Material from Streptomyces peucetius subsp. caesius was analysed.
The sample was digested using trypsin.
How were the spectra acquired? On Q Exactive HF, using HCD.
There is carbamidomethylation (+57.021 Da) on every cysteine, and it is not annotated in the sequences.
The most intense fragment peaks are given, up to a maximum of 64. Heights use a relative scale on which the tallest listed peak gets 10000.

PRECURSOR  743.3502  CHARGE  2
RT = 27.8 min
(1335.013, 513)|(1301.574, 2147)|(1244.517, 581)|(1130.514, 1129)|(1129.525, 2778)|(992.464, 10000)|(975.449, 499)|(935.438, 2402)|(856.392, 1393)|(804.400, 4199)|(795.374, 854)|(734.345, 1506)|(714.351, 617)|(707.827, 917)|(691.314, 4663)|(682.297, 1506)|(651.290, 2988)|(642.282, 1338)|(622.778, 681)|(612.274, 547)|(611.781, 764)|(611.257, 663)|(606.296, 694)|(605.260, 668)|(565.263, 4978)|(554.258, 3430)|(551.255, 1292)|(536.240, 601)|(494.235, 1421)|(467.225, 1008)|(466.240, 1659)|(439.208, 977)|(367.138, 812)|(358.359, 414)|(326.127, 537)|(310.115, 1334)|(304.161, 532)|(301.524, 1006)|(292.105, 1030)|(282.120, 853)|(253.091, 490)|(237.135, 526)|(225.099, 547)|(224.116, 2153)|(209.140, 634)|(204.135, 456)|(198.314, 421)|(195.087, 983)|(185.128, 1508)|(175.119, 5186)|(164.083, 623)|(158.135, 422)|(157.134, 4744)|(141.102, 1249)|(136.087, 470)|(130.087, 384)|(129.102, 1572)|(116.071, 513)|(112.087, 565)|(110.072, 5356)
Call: AIGDHGMLHSYER
Certainty: high
Close rivals: none
Modifications: none; Chemical formula: C63H96N20O20S; Calculated monoisotopic mass: 1484.6830 Da; Explained intensity: 79%; Bond coverage: 12 of 12; Protein match: tRNA (adenine(58)-N(1))-methyltransferase TrmI (OGH68_06905, A0ABY6I380); Residues: 127-139; Protein's organism: Streptomyces peucetius; Measured neutral mass: 1484.686 Da; Residues the ladder does not order: none
Annotation: {"H immonium": 110.072, "R-NH3 immonium": 112.087, "a2": 157.134, "a2 M+1": 158.135, "y1": 175.119, "b2": 185.128, "int. HG": 195.087, "int. HS": 225.099, "int. DH": 253.091, "y2": 304.161, "int. GDH": 310.115, "int. HGM": 326.127, "int. GDHG": 367.138, "int. HGML": 439.208, "a5": 466.240, "y3": 467.225, "b5": 494.235, "y4-H2O": 536.240, "b6": 551.255, "y4": 554.258, "y9++": 565.263, "y10++": 622.778, "y11-H2O++": 642.282, "y11++": 651.290, "b7": 682.297, "y5": 691.314, "y12++": 707.827, "prec-H2O++": 734.345, "b8": 795.374, "y6": 804.400, "y7": 935.438, "y8-NH3": 975.449, "y8": 992.464, "y9": 1129.525, "y11": 1301.574}